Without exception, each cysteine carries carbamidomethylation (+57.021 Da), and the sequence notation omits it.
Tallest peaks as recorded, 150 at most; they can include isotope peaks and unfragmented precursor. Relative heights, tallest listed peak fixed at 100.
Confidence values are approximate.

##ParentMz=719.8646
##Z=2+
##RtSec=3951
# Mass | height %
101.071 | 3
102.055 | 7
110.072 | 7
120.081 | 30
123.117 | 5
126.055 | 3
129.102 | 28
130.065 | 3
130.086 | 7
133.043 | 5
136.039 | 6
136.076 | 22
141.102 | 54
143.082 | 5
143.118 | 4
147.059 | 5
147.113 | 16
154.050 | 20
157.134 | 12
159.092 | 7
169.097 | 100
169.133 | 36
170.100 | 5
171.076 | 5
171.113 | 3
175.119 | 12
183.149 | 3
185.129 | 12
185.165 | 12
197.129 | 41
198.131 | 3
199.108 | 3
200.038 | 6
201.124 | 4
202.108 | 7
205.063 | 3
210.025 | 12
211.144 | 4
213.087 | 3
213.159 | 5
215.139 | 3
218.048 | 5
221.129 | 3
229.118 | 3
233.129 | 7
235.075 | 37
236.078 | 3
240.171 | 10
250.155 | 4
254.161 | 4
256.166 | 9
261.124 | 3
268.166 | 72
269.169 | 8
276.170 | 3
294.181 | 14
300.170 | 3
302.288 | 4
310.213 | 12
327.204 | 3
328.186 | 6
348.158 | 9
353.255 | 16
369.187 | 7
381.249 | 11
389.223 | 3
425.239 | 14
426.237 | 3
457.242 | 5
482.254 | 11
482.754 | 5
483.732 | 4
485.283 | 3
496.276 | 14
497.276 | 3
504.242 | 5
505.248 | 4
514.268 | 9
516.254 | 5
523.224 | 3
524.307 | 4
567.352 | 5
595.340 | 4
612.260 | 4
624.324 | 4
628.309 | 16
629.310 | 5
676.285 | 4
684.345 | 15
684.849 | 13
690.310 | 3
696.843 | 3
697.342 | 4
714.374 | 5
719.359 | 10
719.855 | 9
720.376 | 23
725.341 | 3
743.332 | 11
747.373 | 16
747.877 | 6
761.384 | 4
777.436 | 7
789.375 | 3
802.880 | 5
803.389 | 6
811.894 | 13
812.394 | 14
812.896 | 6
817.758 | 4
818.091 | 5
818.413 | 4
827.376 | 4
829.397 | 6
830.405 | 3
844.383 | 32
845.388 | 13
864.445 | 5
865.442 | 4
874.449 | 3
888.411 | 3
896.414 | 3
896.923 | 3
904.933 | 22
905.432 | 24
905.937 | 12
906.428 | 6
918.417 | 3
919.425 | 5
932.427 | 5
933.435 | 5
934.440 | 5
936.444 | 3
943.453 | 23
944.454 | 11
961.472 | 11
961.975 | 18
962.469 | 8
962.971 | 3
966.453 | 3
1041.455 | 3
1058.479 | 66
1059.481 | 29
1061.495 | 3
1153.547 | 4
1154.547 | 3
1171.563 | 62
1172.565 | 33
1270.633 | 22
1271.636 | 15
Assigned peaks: [(147.11, "y_1"), (294.18, "y_2"), (457.24, "y_3"), (514.27, "y_4"), (628.31, "y_5"), (743.33, "y_6"), (844.38, "y_7"), (943.45, "y_8"), (1058.48, "y_9"), (1171.56, "y_10"), (1270.63, "y_11"), (684.35, "y_12^2"), (169.10, "b_2"), (268.17, "b_3"), (381.25, "b_4"), (496.28, "b_5"), (595.34, "b_6"), (129.10, "y_1-18"), (130.09, "y_1-17"), (276.17, "y_2-18"), (1041.46, "y_9-17"), (1153.55, "y_10-18"), (250.16, "b_3-18"), (141.10, "a_2"), (240.17, "a_3"), (353.26, "a_4"), (567.35, "a_6"), (169.13, "int(PV-28)"), (185.17, "int(VI-28)"), (197.13, "int(PV)"), (201.12, "int(VT)"), (213.16, "int(VI)"), (229.12, "int(ID)"), (310.21, "int(PVI)"), (328.19, "int(VID)"), (425.24, "int(PVID)"), (524.31, "int(PVIDV)"), (120.08, "Imm-F"), (136.08, "Imm-Y"), (170.10, "b_2 isotope"), (198.13, "int(PV) isotope"), (269.17, "b_3 isotope"), (497.28, "b_5 isotope"), (629.31, "y_5 isotope"), (684.85, "y_12^2 isotope"), (845.39, "y_7 isotope"), (944.45, "y_8 isotope"), (1059.48, "y_9 isotope"), (1154.55, "y_10-18 isotope"), (1172.57, "y_10 isotope"), (1271.64, "y_11 isotope")]
Best hit: APVIDVTDNGYFK
P(correct): 0.99
Molecular formula: C66H99N15O21
Calculated mass: 1437.7140 Da
Mass error: +0.5 ppm
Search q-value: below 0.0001
Protein's organism: Ectocarpus siliculosus
Precursor neutral mass: 1437.715 Da

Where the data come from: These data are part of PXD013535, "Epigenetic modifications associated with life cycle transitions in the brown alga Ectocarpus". The sample originates from Ectocarpus siliculosus. Conditions of this sample: strain: Ec32; material: histones from isolated nuclei; extract: acid-extracted histones, SDS-PAGE gel band, protease digest. The proteins underwent trypsin digestion. The mass spectrometer used was Q Exactive HF-X, with HCD as the fragmentation method.